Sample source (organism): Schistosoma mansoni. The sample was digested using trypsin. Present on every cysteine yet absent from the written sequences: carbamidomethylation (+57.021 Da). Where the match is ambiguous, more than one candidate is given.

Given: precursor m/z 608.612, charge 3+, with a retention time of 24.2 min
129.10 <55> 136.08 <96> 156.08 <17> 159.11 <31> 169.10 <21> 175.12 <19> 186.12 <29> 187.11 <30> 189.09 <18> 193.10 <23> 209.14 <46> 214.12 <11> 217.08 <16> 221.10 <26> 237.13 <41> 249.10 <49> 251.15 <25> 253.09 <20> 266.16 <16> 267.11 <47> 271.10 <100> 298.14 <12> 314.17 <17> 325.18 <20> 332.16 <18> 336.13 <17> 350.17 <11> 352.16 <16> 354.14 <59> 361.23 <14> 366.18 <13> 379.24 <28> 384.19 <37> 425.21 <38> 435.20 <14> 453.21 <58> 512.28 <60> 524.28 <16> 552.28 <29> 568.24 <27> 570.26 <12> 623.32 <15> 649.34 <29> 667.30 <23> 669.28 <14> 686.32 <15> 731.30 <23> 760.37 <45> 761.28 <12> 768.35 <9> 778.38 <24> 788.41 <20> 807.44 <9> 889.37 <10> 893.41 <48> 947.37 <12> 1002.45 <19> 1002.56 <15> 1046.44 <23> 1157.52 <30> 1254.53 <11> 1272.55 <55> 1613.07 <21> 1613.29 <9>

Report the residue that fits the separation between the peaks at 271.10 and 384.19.
The match is leucine or isoleucine (L/I): gap 113.09, residue mass 113.08.

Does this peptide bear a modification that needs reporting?
No reportable modification.

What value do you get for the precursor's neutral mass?
A neutral mass of 1822.814 Da follows from (m/z − 1.00728) × 3.

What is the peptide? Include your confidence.
  VSEHVDTYDEHKLHD (99%)

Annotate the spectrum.
y2+ (271.10); Imm-Y (136.08); y4+ (512.28); int(SEH) (354.14); b4+ (453.21); y10+ (1272.55); int(EH-H2O) (249.10); y7+ (893.41); int(EH) (267.11); int(HV-CO) (209.14); y6-H2O+ (760.37); int(HV) (237.13); a4+ (425.21); y3+ (384.19); a2+ (159.11); b2+ (187.11); y9+ (1157.52); y5+ (649.34); b5+ (552.28); int(HKL) (379.24); int(LH) (251.15); y6+ (778.38); b9+ (1046.44); b6+ (667.30); b2-H2O+ (169.10); y5++ (325.18); y2-H2O+ (253.09); int(SE-CO) (189.09); int(SEH-H2O) (336.13); int(HVD) (352.16); a5+ (524.28); int(HK) (266.16); int(SE) (217.08); y11++ (686.32); b4-H2O+ (435.20); y3-H2O+ (366.18); y9-H2O++ (570.26); b3-H2O+ (298.14); y10-H2O+ (1254.53); b7+ (768.35)

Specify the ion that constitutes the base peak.
m/z 271.10 is identified as y2+, representing the last 2 residues (HD), charge 1+.

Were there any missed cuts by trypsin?
Missed after K12; count 1.

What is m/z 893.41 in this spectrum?
The identity of the m/z 893.41 peak is y7+: the last 7 residues (DEHKLHD), charge 1+.

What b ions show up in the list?
b2, b4, b5, b6, b7 and b9.